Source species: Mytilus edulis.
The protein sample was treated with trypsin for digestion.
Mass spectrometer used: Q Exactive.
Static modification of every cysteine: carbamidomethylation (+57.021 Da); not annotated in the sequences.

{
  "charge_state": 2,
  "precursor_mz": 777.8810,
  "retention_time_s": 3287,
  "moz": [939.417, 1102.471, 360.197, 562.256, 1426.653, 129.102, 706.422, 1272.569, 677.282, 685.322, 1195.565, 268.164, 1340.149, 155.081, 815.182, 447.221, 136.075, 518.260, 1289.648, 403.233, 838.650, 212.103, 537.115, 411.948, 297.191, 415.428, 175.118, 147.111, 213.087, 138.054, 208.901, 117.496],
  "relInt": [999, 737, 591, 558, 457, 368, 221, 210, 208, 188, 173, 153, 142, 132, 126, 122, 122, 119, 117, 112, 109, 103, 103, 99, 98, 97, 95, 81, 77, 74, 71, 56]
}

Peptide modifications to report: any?
The answer is no.

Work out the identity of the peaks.
175.118 y1 | 360.197 y3 | 562.256 y5 | 677.282 y6 | 939.417 y8 | 1102.471 y9 | 1272.569 y11 | 685.322 y12^2+ | 1426.653 y13 | 1195.565 b11 | 155.081 GP internal | 212.103 GPG internal | 268.164 PGL internal | 136.075 immonium Y

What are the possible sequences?
KGPGLYYVDSDGQR, probability 99%

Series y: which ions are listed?
y1, y3, y5, y6, y8, y9, y11, y12 and y13.

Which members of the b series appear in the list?
b11.

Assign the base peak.
That peak, m/z 939.417, is y8: the last 8 residues (YVDSDGQR), charge 1+.